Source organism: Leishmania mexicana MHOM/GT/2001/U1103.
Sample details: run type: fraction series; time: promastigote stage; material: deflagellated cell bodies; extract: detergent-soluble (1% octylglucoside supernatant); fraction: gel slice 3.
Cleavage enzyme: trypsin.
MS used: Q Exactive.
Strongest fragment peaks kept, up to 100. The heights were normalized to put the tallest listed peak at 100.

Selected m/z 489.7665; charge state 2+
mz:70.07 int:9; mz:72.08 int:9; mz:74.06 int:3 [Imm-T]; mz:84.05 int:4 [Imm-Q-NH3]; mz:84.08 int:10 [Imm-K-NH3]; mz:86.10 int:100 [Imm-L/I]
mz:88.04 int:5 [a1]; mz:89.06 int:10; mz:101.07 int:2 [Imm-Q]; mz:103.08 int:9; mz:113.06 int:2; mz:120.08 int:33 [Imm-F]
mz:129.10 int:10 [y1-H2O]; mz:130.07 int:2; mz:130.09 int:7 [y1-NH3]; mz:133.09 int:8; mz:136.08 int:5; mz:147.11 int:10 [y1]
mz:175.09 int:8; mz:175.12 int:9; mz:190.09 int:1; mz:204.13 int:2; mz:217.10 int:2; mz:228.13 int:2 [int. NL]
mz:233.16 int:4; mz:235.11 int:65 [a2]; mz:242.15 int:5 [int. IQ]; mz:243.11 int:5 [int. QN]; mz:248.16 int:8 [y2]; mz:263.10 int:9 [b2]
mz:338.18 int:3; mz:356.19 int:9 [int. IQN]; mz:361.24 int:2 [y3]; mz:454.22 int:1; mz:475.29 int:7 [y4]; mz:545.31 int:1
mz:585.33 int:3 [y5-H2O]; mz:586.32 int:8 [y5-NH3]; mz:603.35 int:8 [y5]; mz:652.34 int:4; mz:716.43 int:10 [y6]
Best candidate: DFIQNLTK (confidence 0.99)
Mods: none | Formula: C44H71N11O14 | Calculated monoisotopic mass: 977.5182 Da | Organism: Leishmania mexicana | Precursor neutral mass: 977.518 Da